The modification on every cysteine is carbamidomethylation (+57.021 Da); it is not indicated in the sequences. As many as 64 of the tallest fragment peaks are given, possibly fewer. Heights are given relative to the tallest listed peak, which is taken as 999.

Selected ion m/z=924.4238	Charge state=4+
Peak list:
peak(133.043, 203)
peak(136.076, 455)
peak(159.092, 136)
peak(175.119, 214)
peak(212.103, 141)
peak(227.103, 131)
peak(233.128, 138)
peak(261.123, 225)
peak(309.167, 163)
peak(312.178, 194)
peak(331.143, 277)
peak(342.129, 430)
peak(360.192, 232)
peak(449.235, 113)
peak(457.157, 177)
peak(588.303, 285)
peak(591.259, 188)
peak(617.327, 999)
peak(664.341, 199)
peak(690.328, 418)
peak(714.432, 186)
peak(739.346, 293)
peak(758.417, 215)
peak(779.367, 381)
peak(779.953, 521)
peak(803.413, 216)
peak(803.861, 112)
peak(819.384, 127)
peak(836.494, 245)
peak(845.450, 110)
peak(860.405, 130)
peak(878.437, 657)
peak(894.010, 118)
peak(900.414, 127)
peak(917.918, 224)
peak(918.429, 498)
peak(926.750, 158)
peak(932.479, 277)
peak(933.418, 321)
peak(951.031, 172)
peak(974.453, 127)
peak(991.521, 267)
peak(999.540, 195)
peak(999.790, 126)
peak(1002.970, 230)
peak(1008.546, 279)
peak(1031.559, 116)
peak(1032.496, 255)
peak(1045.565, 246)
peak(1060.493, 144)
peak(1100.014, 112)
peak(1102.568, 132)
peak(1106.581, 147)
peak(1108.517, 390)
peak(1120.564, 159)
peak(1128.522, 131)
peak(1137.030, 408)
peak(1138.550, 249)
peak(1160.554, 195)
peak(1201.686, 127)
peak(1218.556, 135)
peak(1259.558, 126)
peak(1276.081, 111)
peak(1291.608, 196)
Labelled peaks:
133.04 → C(cam) immonium
136.08 → Y immonium
159.09 → W immonium
175.12 → y1
212.10 → PN internal
227.10 → PE internal
233.13 → PY-CO internal
261.12 → PY internal
309.17 → y5^2
312.18 → y2
331.14 → b3
342.13 → DPE internal
360.19 → PYV internal
449.24 → y3
457.16 → DPED internal
588.30 → PYVLD internal
591.26 → b5
617.33 → y5
690.33 → b6
739.35 → y12^2
803.41 → b7
803.86 → y13^2
819.38 → y7
860.41 → y14^2
917.92 → y15^2
974.45 → y16^2
1002.97 → y17^2
1032.50 → y9
1100.01 → y19-NH3^2
1108.52 → y19^2
1128.52 → y20-NH3^2
1137.03 → y20^2
1160.55 → y10
1218.56 → y21^2
1259.56 → b11
1276.08 → y22^2
Likeliest peptide: LGCPYVLDPEDYGPNGLDIEWMQVNSDPAHHR, 99%
Modified residues: only the fixed ones | Formula: C162H236N44O52S2 | Precursor mass error: +1.2 ppm | Backbone bonds with an ion: 21 of 31 | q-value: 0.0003 | Organism: Homo sapiens | Precursor neutral mass: 3693.666 Da

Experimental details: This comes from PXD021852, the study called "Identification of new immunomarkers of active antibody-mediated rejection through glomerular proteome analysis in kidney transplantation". Material from Homo sapiens was analysed. The digest was prepared with trypsin. The mass spectrometer used for acquisition was Orbitrap Fusion Lumos.